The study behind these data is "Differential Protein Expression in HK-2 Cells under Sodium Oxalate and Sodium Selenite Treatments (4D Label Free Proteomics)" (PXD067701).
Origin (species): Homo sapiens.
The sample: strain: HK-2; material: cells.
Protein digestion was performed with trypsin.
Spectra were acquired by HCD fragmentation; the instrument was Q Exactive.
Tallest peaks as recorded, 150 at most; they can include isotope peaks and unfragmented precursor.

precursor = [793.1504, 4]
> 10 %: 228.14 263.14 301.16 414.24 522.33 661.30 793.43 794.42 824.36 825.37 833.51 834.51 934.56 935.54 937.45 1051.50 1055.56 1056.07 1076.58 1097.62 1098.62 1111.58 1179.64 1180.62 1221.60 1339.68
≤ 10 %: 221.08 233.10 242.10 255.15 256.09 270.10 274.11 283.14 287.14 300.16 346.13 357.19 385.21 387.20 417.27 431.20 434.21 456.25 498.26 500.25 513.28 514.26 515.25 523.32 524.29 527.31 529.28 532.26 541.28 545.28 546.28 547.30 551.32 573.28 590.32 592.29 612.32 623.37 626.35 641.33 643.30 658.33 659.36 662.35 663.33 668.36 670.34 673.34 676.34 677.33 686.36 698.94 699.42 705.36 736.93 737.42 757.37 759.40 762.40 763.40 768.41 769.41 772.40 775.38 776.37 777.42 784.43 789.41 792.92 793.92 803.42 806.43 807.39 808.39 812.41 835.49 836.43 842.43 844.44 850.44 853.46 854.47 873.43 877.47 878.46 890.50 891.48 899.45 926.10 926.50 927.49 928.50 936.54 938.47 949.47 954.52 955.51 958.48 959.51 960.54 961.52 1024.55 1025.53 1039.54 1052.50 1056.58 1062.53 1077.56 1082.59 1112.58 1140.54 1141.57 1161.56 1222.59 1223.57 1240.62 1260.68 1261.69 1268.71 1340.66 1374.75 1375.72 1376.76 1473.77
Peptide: SQAFLEMASEEAAVTMVNYYTPITPHLR (90%)
PTMs: none; Formula: C141H217N35O44S2; Calculated monoisotopic mass: 3168.5260 Da; Error: +14.7 ppm; Bond coverage: 14 of 27; Protein match: Polypyrimidine tract-binding protein 3 (PTBP3, O95758); Residues: 95-122; Protein's organism: Homo sapiens; Order not fixed by the main ion series: S1-A3, A8-V14, T15-M16, P22-I23, P25-R28
Labelled peaks:
833.51 y7
1097.62 y9
834.51 y7+i
934.56 y8
522.33 y4
1098.62 y9+i
1374.75 y11
676.34 b6
1260.68 y10
287.14 b3
807.39 b7
853.46 y14^2
623.37 y5
547.30 b5
737.42 y12^2
434.21 b4
1261.69 y10+i
658.33 b6-18
1473.77 y12
808.39 b7+i
844.44 y14-18^2
417.27 y7^2
529.28 b5-18